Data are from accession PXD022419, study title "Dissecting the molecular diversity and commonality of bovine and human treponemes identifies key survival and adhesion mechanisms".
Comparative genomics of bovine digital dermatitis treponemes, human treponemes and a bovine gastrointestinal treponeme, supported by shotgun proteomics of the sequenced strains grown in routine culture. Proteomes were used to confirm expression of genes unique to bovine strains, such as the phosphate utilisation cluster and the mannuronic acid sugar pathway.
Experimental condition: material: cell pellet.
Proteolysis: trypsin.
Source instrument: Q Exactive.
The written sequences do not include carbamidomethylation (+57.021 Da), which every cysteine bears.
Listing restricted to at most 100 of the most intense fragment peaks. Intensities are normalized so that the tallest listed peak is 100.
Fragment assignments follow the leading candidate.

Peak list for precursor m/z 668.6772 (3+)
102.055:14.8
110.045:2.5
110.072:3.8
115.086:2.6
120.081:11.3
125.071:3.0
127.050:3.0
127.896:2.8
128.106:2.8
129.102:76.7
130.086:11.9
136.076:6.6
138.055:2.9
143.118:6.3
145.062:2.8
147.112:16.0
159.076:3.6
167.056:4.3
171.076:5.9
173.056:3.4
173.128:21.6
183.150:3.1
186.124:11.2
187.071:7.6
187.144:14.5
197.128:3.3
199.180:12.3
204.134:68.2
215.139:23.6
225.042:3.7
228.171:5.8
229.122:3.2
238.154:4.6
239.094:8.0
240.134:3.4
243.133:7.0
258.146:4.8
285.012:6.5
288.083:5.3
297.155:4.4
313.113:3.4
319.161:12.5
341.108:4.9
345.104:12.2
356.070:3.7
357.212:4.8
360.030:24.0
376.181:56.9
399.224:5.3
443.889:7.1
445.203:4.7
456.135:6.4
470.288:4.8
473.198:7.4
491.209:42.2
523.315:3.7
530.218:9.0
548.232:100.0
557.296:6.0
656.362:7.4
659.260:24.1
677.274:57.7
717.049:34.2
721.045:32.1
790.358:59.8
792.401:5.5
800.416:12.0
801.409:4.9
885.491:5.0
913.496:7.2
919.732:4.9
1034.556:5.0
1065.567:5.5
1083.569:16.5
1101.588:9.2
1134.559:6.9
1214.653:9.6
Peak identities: y1+ 147.112, y2+ 204.134, y3+ 319.161, y4+ 376.181, y5+ 491.209, y6+ 548.232, y7+ 677.274, y8+ 790.358, b2+ 228.171, b3+ 357.212, b6+ 656.362, b8+ 800.416, b9+ 913.496, b11+ 1101.588, b12+ 1214.653, y1-H2O+ 129.102, y1-NH3+ 130.086, y2-H2O+ 186.124, y5-H2O+ 473.198, y6-H2O+ 530.218, y7-H2O+ 659.260, b11-H2O+ 1083.569, int. SG-H2O 127.050, int. SG 145.062, int. GE-CO 159.076, int. GN[+0.9840] 173.056, int. GE 187.071, int. TI-CO 187.144, int. TI-H2O 197.128, int. TI 215.139, int. KE-H2O 240.134, int. EL 243.133, int. KE 258.146, int. N[+0.9840]GD 288.083, int. GN[+0.9840]GD 345.104, immonium E 102.055
Proposed peptide: VKELGESGLSTIIEGN[+0.9840]GDGK (prob. 98%)
Mods: deamidation on N16
Calculated mass: 2003.0059 Da
Error: +1.9 ppm
Explained intensity: 71%
Bonds covered: 14 of 19
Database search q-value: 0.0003
Residues the ladder does not order: V1-K2, L4-E6, S7-G8, S10-T11